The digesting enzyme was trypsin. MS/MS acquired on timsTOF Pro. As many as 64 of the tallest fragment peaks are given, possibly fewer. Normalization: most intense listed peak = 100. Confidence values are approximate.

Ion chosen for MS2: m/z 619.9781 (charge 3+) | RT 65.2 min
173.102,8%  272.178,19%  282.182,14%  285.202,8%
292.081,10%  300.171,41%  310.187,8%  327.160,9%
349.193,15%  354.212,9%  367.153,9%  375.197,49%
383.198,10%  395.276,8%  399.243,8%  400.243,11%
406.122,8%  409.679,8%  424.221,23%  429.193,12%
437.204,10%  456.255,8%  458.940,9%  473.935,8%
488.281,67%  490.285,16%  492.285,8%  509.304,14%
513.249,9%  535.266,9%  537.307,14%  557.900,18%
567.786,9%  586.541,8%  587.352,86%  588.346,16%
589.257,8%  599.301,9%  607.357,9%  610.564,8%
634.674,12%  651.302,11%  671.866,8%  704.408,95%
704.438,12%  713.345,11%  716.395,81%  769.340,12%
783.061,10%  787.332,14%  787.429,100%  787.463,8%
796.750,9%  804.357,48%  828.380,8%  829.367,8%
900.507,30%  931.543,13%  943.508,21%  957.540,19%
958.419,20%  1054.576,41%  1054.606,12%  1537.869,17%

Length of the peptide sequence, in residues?
A total of 16 residues.

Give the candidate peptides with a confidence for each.
* WLVMC[Carbamidomethyl]NPGLAEVIAER (prob. 99%)

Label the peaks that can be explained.
272.178 is a2; 292.081 is internal-MC[Carbamidomethyl]; 300.171 is b2; 375.197 is y3; 399.243 is b3; 406.122 is internal-MC[Carbamidomethyl]N; 488.281 is y4; 587.352 is y5; 716.395 is y6; 787.332 is b6-NH3; 787.429 is y7; 804.357 is b6; 900.507 is y8; 957.540 is y9; 958.419 is b8; 1054.576 is y10

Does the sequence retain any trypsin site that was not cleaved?
No.

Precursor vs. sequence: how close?
From the calculated m/z, 619.9832, an error of -8.2 ppm follows.

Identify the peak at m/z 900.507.
m/z 900.507: y8, the last 8 residues (LAEVIAER), charge 1+.